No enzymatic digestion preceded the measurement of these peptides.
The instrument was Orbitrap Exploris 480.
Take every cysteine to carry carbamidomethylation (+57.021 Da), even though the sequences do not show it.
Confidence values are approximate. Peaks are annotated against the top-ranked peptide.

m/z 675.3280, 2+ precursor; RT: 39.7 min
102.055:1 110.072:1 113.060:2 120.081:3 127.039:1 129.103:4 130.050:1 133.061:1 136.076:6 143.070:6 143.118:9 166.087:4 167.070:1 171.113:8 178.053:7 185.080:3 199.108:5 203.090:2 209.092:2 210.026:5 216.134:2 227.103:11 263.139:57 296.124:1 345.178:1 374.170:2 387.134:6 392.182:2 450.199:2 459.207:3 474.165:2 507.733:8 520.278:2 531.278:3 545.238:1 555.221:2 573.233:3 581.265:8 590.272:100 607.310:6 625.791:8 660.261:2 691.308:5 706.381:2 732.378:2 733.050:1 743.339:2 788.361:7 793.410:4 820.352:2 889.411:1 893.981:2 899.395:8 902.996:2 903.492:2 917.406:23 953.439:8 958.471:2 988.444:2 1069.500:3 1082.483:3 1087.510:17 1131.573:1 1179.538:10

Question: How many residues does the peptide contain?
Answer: 12 residues long.

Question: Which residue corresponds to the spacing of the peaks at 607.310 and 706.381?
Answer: Delta = 99.071; match: valine (V) (residue mass 99.068).

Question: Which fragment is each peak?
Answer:
  590.272 y10 2+
  263.139 y2
  1087.510 b10
  227.103 internal-PE
  1179.538 y10
  143.118 a2
  953.439 y8
  581.265 y10-H2O 2+
  171.113 b2
  625.791 y11 2+
  387.134 internal-PEC
  607.310 y5
  199.108 internal-PE-CO
  793.410 y7
  166.087 y1
  120.081 F immonium
  1069.500 b10-H2O
  1082.483 y9
  573.233 internal-PECSV
  706.381 y6
  392.182 y3
  520.278 y4
  474.165 internal-PECS
  374.170 y3-H2O
  743.339 b7
  216.134 internal-SK
  958.471 b9
  209.092 internal-PE-H2O
  102.055 E immonium
  345.178 y6-NH3 2+

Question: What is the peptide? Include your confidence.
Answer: VAPECSVSKEPF (prob. 0.99)

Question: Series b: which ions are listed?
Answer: b2, b7, b9 and b10.

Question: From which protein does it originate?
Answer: Mucin-6 (MUC6, Q6W4X9), residues 239 to 250.

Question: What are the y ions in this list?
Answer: y1, y2, y3, y4, y5, y6, y7, y8, y9, y10 and y11.